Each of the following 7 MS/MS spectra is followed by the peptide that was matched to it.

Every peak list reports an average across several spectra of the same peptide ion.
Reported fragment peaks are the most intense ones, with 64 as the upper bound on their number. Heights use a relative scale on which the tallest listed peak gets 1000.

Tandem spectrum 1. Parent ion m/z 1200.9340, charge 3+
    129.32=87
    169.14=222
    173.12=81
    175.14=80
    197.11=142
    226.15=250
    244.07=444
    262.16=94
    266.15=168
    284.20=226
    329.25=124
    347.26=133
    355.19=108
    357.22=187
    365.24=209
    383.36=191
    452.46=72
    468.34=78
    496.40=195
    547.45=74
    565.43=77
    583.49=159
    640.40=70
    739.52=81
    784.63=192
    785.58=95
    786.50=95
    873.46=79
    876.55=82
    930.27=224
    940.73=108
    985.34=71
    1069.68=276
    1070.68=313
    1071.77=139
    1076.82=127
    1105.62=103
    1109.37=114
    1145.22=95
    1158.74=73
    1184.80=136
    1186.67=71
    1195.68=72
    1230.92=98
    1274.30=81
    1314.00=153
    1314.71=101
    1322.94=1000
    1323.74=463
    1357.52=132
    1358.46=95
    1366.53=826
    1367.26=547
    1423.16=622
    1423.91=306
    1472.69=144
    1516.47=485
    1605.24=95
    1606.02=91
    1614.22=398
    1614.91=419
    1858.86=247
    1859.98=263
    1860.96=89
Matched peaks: 784.63 -> y7 | 940.73 -> y8 +R | 1069.68 -> y9 +E | 1184.80 -> y10 +D | 1858.86 -> y17 | 930.27 -> y17 2+ | 1109.37 -> y20 2+ +TEQ | 1230.92 -> y23 2+ +ATA | 1274.30 -> y24 2+ +S | 1322.94 -> y25 2+ +P | 1366.53 -> y26 2+ +S | 1423.16 -> y27 2+ +I | 1472.69 -> y28 2+ +V | 1614.22 -> y31 2+ +PVS | 175.14 -> b2 +SS | 262.16 -> b3 +S | 1614.91 -> b17 | 985.34 -> y18-H2O 2+ | 244.07 -> b3-H2O | 357.22 -> b4-H2O | 640.40 -> b7-H2O | 739.52 -> b8-H2O | 347.26 -> a4 | 785.58 -> y7 13C | 1859.98 -> y17 13C
Proposed sequence: SSSIPVSVISPSATATEQPNTSSTSDERPPTITQK
Probability: 0.99
Other possibilities: -
Theoretical neutral mass: 3599.7802 Da

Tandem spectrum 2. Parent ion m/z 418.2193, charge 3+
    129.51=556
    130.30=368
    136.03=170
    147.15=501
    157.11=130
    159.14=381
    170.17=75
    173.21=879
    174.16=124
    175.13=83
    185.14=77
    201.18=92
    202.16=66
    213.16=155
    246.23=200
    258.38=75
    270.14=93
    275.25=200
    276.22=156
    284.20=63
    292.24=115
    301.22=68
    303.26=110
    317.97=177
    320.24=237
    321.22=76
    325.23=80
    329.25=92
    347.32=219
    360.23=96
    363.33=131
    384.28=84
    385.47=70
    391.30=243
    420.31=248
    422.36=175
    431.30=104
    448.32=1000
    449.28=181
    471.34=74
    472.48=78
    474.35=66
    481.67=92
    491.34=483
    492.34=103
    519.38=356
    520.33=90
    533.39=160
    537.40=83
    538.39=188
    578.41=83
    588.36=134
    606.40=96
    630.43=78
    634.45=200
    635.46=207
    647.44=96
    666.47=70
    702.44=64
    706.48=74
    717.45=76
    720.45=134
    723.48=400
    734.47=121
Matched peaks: 147.15 -> y1 +K | 246.23 -> y2 +V | 347.32 -> y3 +T | 533.39 -> y4 +W | 647.44 -> y5 +N | 734.47 -> y6 +S | 320.24 -> b2 +RY | 391.30 -> b3 +A | 448.32 -> b4 +G | 519.38 -> b5 +A | 606.40 -> b6 +S | 720.45 -> b7 +N | 329.25 -> y3-H2O | 630.43 -> y5-NH3 | 717.45 -> y6-NH3 | 303.26 -> b2-NH3 | 431.30 -> b4-NH3 | 588.36 -> b6-H2O | 702.44 -> b7-H2O | 292.24 -> a2 | 363.33 -> a3 | 420.31 -> a4 | 136.03 -> immonium Y | 159.14 -> immonium W | 449.28 -> b4 13C | 520.33 -> b5 13C
Proposed sequence: RYAGASNWTVK
Probability: 0.99
Other possibilities: -
Theoretical neutral mass: 1251.6360 Da

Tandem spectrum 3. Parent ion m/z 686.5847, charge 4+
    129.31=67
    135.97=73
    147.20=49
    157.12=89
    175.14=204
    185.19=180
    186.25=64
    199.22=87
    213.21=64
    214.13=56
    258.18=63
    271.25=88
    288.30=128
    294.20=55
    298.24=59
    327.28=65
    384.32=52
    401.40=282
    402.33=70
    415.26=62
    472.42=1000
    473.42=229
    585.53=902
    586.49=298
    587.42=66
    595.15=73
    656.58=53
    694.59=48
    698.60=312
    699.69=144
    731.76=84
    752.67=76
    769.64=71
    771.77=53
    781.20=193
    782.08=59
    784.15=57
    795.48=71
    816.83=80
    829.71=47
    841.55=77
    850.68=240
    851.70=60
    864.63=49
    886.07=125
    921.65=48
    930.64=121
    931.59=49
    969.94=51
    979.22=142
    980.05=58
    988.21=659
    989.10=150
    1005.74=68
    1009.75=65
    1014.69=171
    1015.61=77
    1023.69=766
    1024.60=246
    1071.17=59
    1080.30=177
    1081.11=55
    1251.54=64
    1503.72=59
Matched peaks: 288.30 -> y2 +LR | 401.40 -> y3 +L | 472.42 -> y4 +A | 585.53 -> y5 +L | 698.60 -> y6 +L | 769.64 -> y7 +A | 587.42 -> b6 | 795.48 -> b8 +HA | 1503.72 -> b14 | 781.20 -> b15 2+ +G | 829.71 -> b16 2+ +P | 930.64 -> b18 2+ +SD | 988.21 -> b19 2+ +D | 1023.69 -> b20 2+ +A | 1080.30 -> b21 2+ +L | 271.25 -> y2-NH3 | 384.32 -> y3-NH3 | 258.18 -> b3-H2O | 921.65 -> b18-H2O 2+ | 979.22 -> b19-H2O 2+ | 1014.69 -> b20-H2O 2+ | 147.20 -> a2 | 157.12 -> b2-H2O or y1-H2O | 175.14 -> b2 or y1 | 402.33 -> y3 13C | 473.42 -> y4 13C | 586.49 -> y5 13C | 699.69 -> y6 13C
Proposed sequence: SSTPLTHAPDHDEDGPSDDALLALLR
Probability: 0.99
Other possibilities: -
Theoretical neutral mass: 2742.3097 Da

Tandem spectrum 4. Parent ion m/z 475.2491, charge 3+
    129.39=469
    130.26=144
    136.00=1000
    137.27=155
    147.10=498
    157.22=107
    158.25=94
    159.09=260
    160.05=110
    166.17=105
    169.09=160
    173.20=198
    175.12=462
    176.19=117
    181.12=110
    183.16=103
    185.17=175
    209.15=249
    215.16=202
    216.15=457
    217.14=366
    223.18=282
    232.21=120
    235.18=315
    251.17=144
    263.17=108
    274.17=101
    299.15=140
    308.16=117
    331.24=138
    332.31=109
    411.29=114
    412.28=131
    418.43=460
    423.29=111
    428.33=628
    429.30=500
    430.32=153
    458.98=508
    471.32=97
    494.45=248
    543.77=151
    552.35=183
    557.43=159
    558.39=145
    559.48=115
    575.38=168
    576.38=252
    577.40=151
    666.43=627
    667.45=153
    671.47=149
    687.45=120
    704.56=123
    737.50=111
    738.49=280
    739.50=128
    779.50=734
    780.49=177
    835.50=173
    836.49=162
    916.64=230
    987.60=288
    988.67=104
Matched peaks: 552.35 -> y4 | 666.43 -> y5 +N | 779.50 -> y6 +I | 916.64 -> y7 +H | 458.98 -> y7 2+ | 987.60 -> y8 +A | 494.45 -> y8 2+ | 543.77 -> y9 2+ +V | 147.10 -> a2 | 175.12 -> b2 or y1 | 136.00 -> immonium Y | 667.45 -> y5 13C | 780.49 -> y6 13C | 988.67 -> y8 13C
Proposed sequence: SSYVAHINTYLR
Probability: 0.99
Other possibilities: -
Theoretical neutral mass: 1422.7256 Da

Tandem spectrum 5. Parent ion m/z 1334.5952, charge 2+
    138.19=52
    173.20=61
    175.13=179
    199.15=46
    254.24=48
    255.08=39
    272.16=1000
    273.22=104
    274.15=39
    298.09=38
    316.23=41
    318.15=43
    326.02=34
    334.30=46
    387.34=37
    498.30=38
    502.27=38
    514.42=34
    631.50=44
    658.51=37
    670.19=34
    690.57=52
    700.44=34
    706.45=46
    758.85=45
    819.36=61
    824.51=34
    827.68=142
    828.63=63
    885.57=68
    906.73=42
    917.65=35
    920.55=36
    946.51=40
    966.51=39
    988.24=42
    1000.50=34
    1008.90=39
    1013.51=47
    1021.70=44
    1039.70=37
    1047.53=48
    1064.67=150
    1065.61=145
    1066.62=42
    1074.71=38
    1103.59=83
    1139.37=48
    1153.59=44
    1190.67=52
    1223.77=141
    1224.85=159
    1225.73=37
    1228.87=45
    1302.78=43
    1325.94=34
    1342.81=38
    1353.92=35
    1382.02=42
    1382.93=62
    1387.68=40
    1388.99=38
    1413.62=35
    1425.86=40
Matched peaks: 175.13 -> y1 +R | 272.16 -> y2 +P | 387.34 -> y3 +D | 502.27 -> y4 +D | 706.45 -> y6 +GF | 819.36 -> y7 +L | 966.51 -> y8 +M[Oxidation] | 1103.59 -> y9 +H | 1190.67 -> y10 +S | 946.51 -> b9 | 254.24 -> y2-H2O | 498.30 -> b5-H2O | 173.20 -> a2 | 1223.77 -> a12
Proposed sequence: SIEADDSLDYAANLSHM[Oxidation]LGFDDPR
Probability: 0.90
Other possibilities: -
Theoretical neutral mass: 2667.1759 Da

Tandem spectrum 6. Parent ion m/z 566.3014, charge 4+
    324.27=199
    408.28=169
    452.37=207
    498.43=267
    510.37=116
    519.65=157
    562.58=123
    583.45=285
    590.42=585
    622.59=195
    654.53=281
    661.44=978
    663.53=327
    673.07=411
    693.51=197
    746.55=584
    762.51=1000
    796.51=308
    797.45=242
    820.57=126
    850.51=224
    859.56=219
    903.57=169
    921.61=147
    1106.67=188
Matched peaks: 590.42 -> y5 | 661.44 -> y6 +A | 762.51 -> y7 +T | 324.27 -> b3 +VHS | 452.37 -> b4 +Q | 408.28 -> b7 2+ +IIH | 903.57 -> y9-NH3
Proposed sequence: VHSQIIHQLTANASTAQLSDK
Probability: 0.90
Other possibilities: -
Theoretical neutral mass: 2261.1764 Da

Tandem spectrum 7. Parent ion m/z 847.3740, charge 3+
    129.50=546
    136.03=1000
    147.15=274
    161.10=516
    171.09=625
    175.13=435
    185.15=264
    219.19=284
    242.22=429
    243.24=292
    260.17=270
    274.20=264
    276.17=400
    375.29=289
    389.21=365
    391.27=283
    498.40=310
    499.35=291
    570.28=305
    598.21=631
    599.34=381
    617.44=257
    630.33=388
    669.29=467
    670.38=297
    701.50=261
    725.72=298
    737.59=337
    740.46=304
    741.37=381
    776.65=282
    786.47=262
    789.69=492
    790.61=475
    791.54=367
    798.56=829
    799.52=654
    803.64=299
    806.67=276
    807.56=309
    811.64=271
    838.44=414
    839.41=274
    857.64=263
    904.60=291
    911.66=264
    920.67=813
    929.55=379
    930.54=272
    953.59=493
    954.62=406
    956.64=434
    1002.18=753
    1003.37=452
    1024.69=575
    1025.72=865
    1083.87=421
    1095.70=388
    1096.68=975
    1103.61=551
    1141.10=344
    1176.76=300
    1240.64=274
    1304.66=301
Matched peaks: 147.15 -> y1 +K | 391.27 -> y3 +ML | 786.47 -> y6 +HEE | 956.64 -> y8 +GI | 1103.61 -> y9 +F | 1240.64 -> y10 +H | 789.69 -> y13 2+ +SYS | 920.67 -> y15 2+ +FD | 1002.18 -> y16 2+ +Y | 1083.87 -> y17 2+ +Y | 1176.76 -> y19 2+ +AD | 375.29 -> b4 | 701.50 -> b6 +YY | 911.66 -> y15-H2O 2+ | 161.10 -> a2 | 260.17 -> y2 or b3 | 1141.10 -> y18 2+ or b19 2+ | 136.03 -> immonium Y
Proposed sequence: TSADYYFDSYSHFGIHEEMLK
Probability: 0.99
Other possibilities: -
Theoretical neutral mass: 2539.1002 Da

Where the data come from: The material is from Zea mays. Fragmentation: HCD. Fragment tolerance: 0.5 m/z.